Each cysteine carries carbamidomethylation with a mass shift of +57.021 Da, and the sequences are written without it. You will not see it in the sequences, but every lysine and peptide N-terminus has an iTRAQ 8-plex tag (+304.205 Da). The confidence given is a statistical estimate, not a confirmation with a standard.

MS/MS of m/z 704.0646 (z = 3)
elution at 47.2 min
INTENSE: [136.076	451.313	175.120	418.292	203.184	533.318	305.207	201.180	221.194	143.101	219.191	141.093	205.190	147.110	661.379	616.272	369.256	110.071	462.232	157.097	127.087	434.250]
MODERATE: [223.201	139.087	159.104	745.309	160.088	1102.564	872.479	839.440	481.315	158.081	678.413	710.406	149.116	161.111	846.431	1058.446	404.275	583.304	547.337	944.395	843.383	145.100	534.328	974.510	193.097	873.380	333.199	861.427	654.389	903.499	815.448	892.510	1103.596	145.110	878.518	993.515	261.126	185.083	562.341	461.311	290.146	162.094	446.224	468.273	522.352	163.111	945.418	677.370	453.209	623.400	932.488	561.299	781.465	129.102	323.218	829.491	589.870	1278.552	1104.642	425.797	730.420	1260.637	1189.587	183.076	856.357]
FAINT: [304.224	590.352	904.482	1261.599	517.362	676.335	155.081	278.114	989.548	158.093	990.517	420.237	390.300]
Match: KIAEQELLDASER
P(correct): 0.90
Theoretical neutral mass: 2109.1891 Da | Error: -8.1 ppm | Share of listed intensity explained: 9% | Backbone bonds with an ion: 7 of 12 | Source protein: Myosin heavy chain 8 (MYH8, A0A8W4FM10) | Stretches of unproven order: E4-Q5, L7-D9, A10-E12
Assignments: 158.093 is y1-NH3 | 175.120 is y1 | 369.256 is b1++ | 425.797 is b2++ | 462.232 is y4 | 589.870 is b5++ | 654.389 is b6++ | 1189.587 is y10
Likely co-fragmented peptide: ELYEPGLEPSATAK, 3+, precursor 705.06. Ions: 522.352 is y2 | 547.337 is b2 | 623.400 is y3 | 710.406 is b3 | 781.465 is y5 | 839.440 is b4 | 878.518 is y6 | 993.515 is b6

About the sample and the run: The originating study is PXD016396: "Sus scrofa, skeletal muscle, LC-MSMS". Taxonomy: Sus scrofa domesticus. Enzyme: trypsin. Instrument and fragmentation method: Orbitrap Fusion, HCD.